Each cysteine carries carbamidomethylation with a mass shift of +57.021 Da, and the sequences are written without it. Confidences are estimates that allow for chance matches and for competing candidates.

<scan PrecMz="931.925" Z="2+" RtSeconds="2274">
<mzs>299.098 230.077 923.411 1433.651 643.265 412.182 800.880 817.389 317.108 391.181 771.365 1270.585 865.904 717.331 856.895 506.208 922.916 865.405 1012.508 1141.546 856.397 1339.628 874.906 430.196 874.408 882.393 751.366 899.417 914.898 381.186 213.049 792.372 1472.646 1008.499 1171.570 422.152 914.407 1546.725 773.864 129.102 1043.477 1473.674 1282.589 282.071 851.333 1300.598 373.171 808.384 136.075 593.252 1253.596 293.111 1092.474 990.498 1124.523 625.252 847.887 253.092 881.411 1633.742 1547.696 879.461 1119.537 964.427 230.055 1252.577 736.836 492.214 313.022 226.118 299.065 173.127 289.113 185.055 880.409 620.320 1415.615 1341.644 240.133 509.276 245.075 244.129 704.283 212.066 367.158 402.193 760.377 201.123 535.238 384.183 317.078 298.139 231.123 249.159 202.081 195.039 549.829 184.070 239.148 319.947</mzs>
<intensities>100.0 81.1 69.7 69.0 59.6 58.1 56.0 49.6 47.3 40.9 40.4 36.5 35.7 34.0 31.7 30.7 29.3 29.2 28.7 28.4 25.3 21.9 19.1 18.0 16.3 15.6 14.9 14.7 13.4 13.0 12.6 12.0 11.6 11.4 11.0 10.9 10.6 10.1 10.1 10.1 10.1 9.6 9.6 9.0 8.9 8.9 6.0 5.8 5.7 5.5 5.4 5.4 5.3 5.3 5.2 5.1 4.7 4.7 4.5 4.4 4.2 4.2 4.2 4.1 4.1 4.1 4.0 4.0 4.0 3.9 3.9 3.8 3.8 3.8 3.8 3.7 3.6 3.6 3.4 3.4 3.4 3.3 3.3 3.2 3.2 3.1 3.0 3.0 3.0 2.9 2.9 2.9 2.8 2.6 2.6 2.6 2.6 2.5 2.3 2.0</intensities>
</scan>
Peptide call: NDSIYEELQKHDKED [99%]
Chemical formula: C78H119N21O32
Monoisotopic mass: 1861.8330 Da
Share of listed intensity explained: 84%
Bond coverage: 14 of 14
Order taken from the database: none
Peaks accounted for: 391.181 y3+, 506.208 y4+, 643.265 y5+, 771.365 y6+, 899.417 y7+, 1012.508 y8+, 1141.546 y9+, 1270.585 y10+, 1433.651 y11+, 717.331 y11++, 1546.725 y12+, 773.864 y12++, 1633.742 y13+, 817.389 y13++, 874.906 y14++, 230.077 b2+, 317.108 b3+, 430.196 b4+, 593.252 b5+, 851.333 b7+, 964.427 b8+, 1092.474 b9+, 1472.646 b12+, 736.836 b12++, 800.880 b13++, 865.405 b14++, 245.075 y2-H2O+, 373.171 y3-H2O+, 625.252 y5-H2O+, 881.411 y7-H2O+, 882.393 y7-NH3+, 1124.523 y9-NH3+, 1252.577 y10-H2O+, 808.384 y13-H2O++, 865.904 y14-H2O++, 212.066 b2-H2O+, 213.049 b2-NH3+, 299.098 b3-H2O+, 412.182 b4-H2O+, 704.283 b6-H2O+, 1339.628 b11-H2O+, 792.372 b13-NH3++, 856.397 b14-H2O++, 856.895 b14-NH3++, 202.081 a2+, 289.113 a3+, 922.916 prec-H2O++, 923.411 prec-NH3++, 173.127 int. SI-CO, 201.123 int. SI, 244.129 int. DK, 253.092 int. HD, 293.111 int. YE, 381.186 int. KHD, 422.152 int. YEE, 535.238 int. IYEE, 136.075 imm(Y)

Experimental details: Taxonomy: Homo sapiens. Fragmentation used: HCD.